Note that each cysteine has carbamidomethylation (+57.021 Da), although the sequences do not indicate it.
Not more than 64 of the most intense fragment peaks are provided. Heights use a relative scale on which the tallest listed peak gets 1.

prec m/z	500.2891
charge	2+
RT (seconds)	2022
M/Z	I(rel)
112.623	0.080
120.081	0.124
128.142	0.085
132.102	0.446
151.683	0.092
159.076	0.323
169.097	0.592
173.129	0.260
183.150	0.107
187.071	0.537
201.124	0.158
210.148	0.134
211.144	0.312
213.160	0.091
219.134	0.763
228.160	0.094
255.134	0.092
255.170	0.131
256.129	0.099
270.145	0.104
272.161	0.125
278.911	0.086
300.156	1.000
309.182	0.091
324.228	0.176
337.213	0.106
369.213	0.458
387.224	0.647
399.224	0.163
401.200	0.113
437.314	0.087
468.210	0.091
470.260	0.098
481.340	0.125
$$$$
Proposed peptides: {"DALVLTPASL": "99%"}
Elemental formula: C45H78N10O15
Mass error: -1.2 ppm
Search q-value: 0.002
Source protein: BPI fold-containing family B member 1 (BPIFB1, Q8TDL5)
Measured neutral mass: 998.564 Da
Cleavage: one end was not made by the enzyme
Fragment assignments: 300.156 [b3]; 219.134 [y2]; 387.224 [y4]; 169.097 [internal PA]; 187.071 [b2]; 369.213 [y4-H2O]; 132.102 [y1]; 159.076 [a2]; 399.224 [b4]; 201.124 [y2-H2O]; 272.161 [a3]; 270.145 [internal TPA]; 256.129 [internal PAS]; 470.260 [y5-H2O]; 213.160 [internal LV]

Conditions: Organism: Homo sapiens. The digesting enzyme was trypsin. Instrument | Q Exactive HF.